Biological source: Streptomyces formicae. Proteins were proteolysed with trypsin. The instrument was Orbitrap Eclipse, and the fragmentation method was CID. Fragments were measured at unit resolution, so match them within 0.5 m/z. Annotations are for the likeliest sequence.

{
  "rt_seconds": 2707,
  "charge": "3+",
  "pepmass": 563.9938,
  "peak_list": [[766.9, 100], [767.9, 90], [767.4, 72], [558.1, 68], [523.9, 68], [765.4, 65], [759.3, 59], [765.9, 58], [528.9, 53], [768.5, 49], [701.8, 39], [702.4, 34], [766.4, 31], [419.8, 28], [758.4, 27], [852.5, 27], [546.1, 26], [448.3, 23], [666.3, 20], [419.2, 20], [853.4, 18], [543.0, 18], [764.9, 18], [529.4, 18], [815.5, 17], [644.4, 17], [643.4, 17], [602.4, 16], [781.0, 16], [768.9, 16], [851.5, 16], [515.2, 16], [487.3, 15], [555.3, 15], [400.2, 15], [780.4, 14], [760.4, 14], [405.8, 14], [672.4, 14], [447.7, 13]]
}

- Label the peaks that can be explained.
  487.3 [y5], 515.2 [y12²⁺], 529.4 [b9-H2O²⁺], 558.1 [prec-H2O³⁺], 602.4 [b10²⁺], 643.4 [b3-H2O], 644.4 [b3-NH3], 666.3 [b12²⁺], 672.4 [y7], 701.8 [b13²⁺], 758.4 [b14²⁺ or b5-NH3], 759.3 [y8], 760.4 [y8 iso1], 815.5 [b6-NH3]

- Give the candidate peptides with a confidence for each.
  (+304.21)-RISGGGVSGQAGALR (high, 99%)

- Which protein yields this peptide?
  Small ribosomal subunit protein uS9 (rpsI, A0A291QEA9), residues 108 to 122.

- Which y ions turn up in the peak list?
  y5, y7, y8 and y12.

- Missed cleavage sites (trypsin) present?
  The missed-cleavage count is 1, with no cut after R1.